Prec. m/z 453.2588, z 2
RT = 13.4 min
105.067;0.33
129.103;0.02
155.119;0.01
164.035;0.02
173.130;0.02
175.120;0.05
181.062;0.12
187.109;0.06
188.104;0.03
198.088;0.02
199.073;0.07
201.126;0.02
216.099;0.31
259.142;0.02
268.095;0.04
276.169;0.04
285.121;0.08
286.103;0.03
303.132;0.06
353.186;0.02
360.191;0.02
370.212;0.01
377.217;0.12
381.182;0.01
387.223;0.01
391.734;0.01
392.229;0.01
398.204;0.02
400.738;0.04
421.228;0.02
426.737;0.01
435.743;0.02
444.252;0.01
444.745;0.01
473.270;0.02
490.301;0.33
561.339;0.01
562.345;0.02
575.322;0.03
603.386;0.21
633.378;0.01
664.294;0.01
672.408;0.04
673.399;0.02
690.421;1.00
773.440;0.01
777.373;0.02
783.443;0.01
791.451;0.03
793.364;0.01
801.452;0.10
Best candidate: SQSILTTR (0.99)
Mods: none
Chemical formula: C37H68N12O14
Theoretical neutral mass: 904.4978 Da
Precursor error: +5.8 ppm
Backbone bonds with an ion: 6 of 7
Protein match: Tryptophan synthase alpha chain (trpA, A0A4P6HPG4)
Protein positions: 2-9
Measured neutral mass: 904.503 Da
Order taken from the database: S1-Q2
Matched peaks: {"690.421": "y6", "490.301": "y4", "216.099": "b2", "603.386": "y5", "377.217": "y3", "801.452": "y7-NH3", "285.121": "b3-H2O", "199.073": "b2-NH3", "303.132": "b3", "175.120": "y1", "400.738": "y7-H2O 2+", "276.169": "y2", "672.408": "y6-H2O", "188.104": "a2", "286.103": "b3-NH3", "198.088": "b2-H2O", "360.191": "y3-NH3", "473.270": "y4-NH3", "259.142": "y2-NH3", "398.204": "b4-H2O", "173.130": "SI-CO internal", "201.126": "SI internal", "444.745": "parent-NH3 2+", "444.252": "parent-H2O 2+"}

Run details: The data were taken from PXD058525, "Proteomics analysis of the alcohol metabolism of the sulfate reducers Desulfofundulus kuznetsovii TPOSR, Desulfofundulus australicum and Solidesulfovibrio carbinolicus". Experimental condition: material: cells; genotype: wild type; treatment: electron donor: ethanol; dose: 20 mM; medium: sulfate basal medium with cobalt and vitamin B12; time: mid-exponential phase. Proteolysis was carried out with trypsin. Run on Orbitrap Exploris 480, fragmented with HCD.